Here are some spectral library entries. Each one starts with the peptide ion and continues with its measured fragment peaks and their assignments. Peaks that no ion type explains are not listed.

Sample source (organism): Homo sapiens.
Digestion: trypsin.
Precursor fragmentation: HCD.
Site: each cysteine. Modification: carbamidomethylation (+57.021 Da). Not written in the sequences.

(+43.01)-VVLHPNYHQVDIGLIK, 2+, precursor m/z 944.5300
130.09[77] [y1-17]  143.08[246] [b1]  147.11[196] [y1]
212.10[59] [int(PN)]  223.15[130] [int(LH-28)]  235.12[81] [int(HP)]
242.15[1000] [b2]  251.15[71] [int(LH)]  260.20[196] [y2]
350.22[46] [int(VLH)]  355.24[195] [b3]  430.30[176] [y4]
464.30[61] [a4]  492.29[259] [b4]  543.39[230] [y5]
566.28[231] [b9^2]  615.82[40] [b10^2]  640.28[143] [int(PNYHQ)]
658.42[43] [y6]  664.32[37] [b11-18^2]  673.34[225] [b11^2]
673.84[265] [b11^2 iso1]  698.88[41] [y12^2]  699.38[59] [y12^2 iso1]
729.88[53] [b12^2]  739.35[180] [int(PNYHQV)]  749.87[38] [b13-17^2]
758.38[243] [b13^2]  758.89[258] [y13-17^2]  885.54[46] [y8]
1003.51[66] [b8]  1396.76[443] [y12]
Assignment confidence: 99%

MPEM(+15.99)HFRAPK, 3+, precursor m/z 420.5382
104.05[1000] [imm M]  110.07[148] [imm H]  120.08[60] [imm F]
129.10[233] [y1-18]  130.09[118] [y1-17]  147.11[224] [y1]
199.11[147] [int(PE-28)]  227.10[137] [int(PE)]  244.17[121] [y2]
315.20[65] [y3]  374.14[98] [int(PEM(+15.99))]  378.22[46] [y6^2]
451.74[76] [y7^2]  471.31[75] [y4]  484.26[106] [y8-64^2]
507.26[49] [y8-18^2]  516.26[145] [y8^2]  532.79[326] [y9-64^2]
564.78[415] [y9^2]  618.37[121] [y5]  755.43[167] [y6]
838.47[110] [y7-64]
Assignment confidence: 99%

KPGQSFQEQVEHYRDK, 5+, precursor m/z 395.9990
120.08[1000] [imm F]  129.10[191] [y1-18]  209.13[97] [b2-17]
226.16[322] [b2]  283.14[153] [y6^3]  359.69[240] [y5^2]
394.21[98] [b4-17]  411.24[149] [b4]  415.20[209] [y6-18^2]
424.21[241] [y6^2]  444.55[229] [y10^3]  473.74[548] [y7^2]
480.26[142] [b5-18]  481.24[177] [b5-17]  493.57[191] [y11^3]
498.27[456] [b5]  528.77[76] [y8-18^2]  529.26[338] [y8-17^2]
537.77[171] [y8^2]  581.30[146] [y4]  593.78[147] [y9-17^2]
602.29[323] [y9^2]  645.33[79] [b6]  657.81[377] [y10-17^2]
666.32[252] [y10^2]
Assignment confidence: 99%